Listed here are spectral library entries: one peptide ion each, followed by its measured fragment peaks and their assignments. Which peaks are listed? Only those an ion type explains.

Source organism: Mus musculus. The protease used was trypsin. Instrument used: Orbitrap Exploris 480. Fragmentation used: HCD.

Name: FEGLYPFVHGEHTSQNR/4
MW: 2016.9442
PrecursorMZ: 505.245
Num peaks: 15
110.071 32 immonium H
120.081 98 immonium F
136.076 100 immonium Y
158.093 5 y1-17
175.119 23 y1
249.124 17 a2
277.119 6 b2
470.231 6 y12^3
533.242 21 y9^2
582.781 7 y10^2
605.302 6 y5
656.314 7 y11^2
704.837 17 y12^2
928.423 14 y8
1065.483 8 y9
Conf.: confident, 99%

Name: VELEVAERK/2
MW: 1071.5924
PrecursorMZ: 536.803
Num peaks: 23
129.102 16 y1-18
130.086 2 y1-17
147.113 5 y1
201.123 100 a2
215.139 10 internal EL-28
229.118 50 b2
243.134 11 internal EL
286.187 2 y2-17
292.678 2 y5-18^2
301.684 2 y5^2
303.214 4 y2
342.202 8 b3
357.201 8 y6-18^2
366.208 5 y6^2
422.748 18 y7^2
471.243 2 b4
584.353 4 y5-18
602.361 53 y5
713.393 10 y6-18
731.404 88 y6
826.484 2 y7-18
827.468 3 y7-17
844.488 63 y7
Conf.: fairly confident, 95%